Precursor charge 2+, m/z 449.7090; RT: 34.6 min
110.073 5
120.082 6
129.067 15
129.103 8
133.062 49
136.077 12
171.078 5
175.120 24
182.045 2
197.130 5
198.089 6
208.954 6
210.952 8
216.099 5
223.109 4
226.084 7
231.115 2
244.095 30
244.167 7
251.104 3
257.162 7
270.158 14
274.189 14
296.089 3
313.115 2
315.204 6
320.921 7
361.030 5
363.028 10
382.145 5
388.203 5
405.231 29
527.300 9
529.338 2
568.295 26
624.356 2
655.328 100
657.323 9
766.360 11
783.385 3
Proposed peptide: N[+0.9840]QSYMVR 95%; else NQ[+0.9840]SYMVR 5%
Too few site-determining ions to place the modification firmly.
Modified residues: deamidation on N1
Formula: C37H59N11O13S
Theoretical neutral mass: 897.4015 Da
Error: +2.2 ppm
Intensity explained: 60%
Bond coverage: 6 of 6
Protein's organism: Homo sapiens
Stretches of unproven order: none
Peak identities for the leading candidate: y1 175.120, y2 274.189, y3 405.231, y4 568.295, y5 655.328, y6 783.385, b2 244.095, y2-17 257.162, y3-17 388.203, y6-17 766.360, b2-18 226.084, b3-18 313.115, a2 216.099, int SY-28 223.109, int SY 251.104, int SYM 382.145, imm(Y) 136.077

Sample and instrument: Taxon: Homo sapiens. The proteins were cleaved with trypsin. The data were collected using HCD fragmentation.